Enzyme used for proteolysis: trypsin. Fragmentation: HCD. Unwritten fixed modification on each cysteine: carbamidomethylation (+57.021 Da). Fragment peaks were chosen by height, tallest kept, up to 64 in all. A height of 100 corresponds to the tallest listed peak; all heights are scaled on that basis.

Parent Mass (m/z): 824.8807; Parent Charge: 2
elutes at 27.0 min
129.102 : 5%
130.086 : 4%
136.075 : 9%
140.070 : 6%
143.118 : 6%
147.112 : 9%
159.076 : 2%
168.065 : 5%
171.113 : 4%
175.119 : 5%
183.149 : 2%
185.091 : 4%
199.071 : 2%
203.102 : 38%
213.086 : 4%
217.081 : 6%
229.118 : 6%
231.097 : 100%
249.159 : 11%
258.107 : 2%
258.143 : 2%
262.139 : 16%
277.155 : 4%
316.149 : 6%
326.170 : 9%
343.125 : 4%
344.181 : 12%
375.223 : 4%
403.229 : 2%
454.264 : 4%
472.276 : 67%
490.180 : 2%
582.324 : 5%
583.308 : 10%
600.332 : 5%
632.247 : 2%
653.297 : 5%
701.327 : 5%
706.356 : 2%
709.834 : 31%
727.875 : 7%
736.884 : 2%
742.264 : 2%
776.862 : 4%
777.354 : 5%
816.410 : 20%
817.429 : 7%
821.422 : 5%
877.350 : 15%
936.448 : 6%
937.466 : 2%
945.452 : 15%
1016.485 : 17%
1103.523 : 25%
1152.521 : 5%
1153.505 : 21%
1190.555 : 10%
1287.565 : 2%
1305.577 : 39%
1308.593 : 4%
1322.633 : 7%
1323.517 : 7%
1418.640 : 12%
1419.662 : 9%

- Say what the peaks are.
  m/z 147.112: y1
m/z 262.139: y2
m/z 375.223: y3
m/z 472.276: y4
m/z 600.332: y5
m/z 816.410: y7
m/z 945.452: y8
m/z 1016.485: y9
m/z 1103.523: y10
m/z 1190.555: y11
m/z 1305.577: y12
m/z 653.297: y12++
m/z 709.834: y13++
m/z 231.097: b2
m/z 344.181: b3
m/z 129.102: y1-H2O
m/z 130.086: y1-NH3
m/z 454.264: y4-H2O
m/z 582.324: y5-H2O
m/z 583.308: y5-NH3
m/z 1287.565: y12-H2O
m/z 701.327: y13-NH3++
m/z 213.086: b2-H2O
m/z 326.170: b3-H2O
m/z 203.102: a2
m/z 159.076: int. SA
m/z 199.071: int. ES-H2O
m/z 217.081: int. ES
m/z 229.118: int. LN[+0.9840]
m/z 258.107: int. EQ
m/z 316.149: int. LN[+0.9840]S

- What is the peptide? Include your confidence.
  - TELN[+0.9840]SSAESEQPLDK - 99%